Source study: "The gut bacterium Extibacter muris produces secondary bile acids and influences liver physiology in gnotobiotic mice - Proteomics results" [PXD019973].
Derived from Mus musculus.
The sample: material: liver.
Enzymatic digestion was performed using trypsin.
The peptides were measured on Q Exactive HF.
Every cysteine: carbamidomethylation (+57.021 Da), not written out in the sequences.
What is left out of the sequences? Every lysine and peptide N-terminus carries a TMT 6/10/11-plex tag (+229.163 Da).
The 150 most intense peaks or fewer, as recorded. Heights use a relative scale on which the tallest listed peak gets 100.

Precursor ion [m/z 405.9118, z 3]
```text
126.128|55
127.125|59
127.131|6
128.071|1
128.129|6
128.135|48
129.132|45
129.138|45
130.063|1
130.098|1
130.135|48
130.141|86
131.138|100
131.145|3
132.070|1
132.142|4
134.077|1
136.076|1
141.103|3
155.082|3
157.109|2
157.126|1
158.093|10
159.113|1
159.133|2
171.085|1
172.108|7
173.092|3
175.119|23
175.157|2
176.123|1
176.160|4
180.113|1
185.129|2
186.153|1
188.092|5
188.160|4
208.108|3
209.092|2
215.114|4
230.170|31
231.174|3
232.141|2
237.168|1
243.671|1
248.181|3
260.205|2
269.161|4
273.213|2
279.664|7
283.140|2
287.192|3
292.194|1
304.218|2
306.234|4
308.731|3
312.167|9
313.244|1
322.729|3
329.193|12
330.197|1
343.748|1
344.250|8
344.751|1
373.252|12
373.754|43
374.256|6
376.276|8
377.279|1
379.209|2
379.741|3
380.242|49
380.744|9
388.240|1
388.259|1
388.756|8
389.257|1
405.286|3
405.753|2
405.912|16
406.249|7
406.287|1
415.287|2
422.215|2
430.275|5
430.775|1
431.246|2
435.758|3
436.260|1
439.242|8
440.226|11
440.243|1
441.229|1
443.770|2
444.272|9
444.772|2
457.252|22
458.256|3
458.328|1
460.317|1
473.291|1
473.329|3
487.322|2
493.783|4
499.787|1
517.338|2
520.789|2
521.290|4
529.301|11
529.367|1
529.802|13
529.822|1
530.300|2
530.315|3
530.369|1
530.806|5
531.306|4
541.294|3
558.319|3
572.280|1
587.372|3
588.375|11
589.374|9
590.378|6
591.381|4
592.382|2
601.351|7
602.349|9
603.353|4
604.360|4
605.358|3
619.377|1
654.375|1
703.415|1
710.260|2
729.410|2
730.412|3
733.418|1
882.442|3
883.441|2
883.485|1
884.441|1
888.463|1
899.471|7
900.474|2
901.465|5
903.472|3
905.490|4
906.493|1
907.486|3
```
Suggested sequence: GKDQPGR
Assignment confidence: 0.99
Modified residues: only the fixed ones | Molecular formula: C46[13C]8H92N14[15N]2O15 | Monoisotopic mass: 1214.7137 Da | Precursor mass error: -0.1 ppm | Intensity explained: 68% | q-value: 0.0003 | Protein match: Formimidoyltransferase-cyclodeaminase (Ftcd, Q91XD4) | Position in protein: 209-215 | Taxon: Mus musculus | Stretches of unproven order: none
Identified fragments:
reporter ion 131.14
reporter ion 130.14
reporter ion 127.13
reporter ion 126.13
b3(2+) 380.24
reporter ion 128.14
reporter ion 130.14
reporter ion 129.14
reporter ion 129.13
whole tag 230.17
y1 175.12
y4 457.25
parent(3+) 405.91
y3 329.19
y4-NH3 440.23
y1-NH3 158.09
b3(2+)+i 380.74
b4(2+) 444.27
y3-NH3 312.17
y4-H2O 439.24
parent(3+)+i 406.25
int. KDQ 601.35
reporter ion 128.13
reporter ion 127.13
y2-NH3 215.11
reporter ion+i 132.14
b1 287.19
y4+i 458.26
reporter ion 131.15
b2(2+) 322.73
b4-NH3(2+) 435.76
whole tag+i 231.17
int. QPG 283.14
y2 232.14
y1-H2O 157.11
b4(2+)+i 444.77
y5 572.28
y4-NH3+i 441.23
b4-NH3(2+)+i 436.26
y3+i 330.20
y4-H2O+i 440.24
y1+i 176.12